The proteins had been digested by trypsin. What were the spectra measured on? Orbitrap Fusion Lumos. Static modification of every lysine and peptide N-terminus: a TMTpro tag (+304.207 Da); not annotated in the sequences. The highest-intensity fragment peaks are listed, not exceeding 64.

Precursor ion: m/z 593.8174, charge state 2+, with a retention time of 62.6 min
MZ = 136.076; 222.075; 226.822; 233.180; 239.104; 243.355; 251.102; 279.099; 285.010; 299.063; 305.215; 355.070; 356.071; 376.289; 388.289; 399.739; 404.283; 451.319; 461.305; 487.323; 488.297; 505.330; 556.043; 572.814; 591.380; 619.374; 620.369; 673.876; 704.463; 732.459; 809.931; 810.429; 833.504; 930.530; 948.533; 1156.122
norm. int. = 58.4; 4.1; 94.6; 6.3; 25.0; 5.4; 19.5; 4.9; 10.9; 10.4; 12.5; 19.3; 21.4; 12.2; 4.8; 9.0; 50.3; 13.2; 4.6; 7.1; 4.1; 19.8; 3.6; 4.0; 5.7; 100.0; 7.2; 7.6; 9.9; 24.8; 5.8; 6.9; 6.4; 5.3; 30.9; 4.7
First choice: VTNLTDYG
Confidence: 99%
Error: +0.0 ppm
Share of listed intensity explained: 61%
Bonds covered: 6 of 7
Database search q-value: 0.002
Measured neutral mass: 1185.620 Da
Cleavage: one end was not made by the enzyme
Order taken from the database: Y7-G8
Peak labels:
- 136.076: Imm-Y
- 239.104: y2
- 251.102: int(DY-28)
- 279.099: int(DY)
- 305.215: cleaved tag
- 376.289: a1
- 404.283: b1
- 487.323: b2-18
- 505.330: b2
- 591.380: a3
- 619.374: b3
- 704.463: a4
- 732.459: b4
- 833.504: b5
- 930.530: b6-18
- 948.533: b6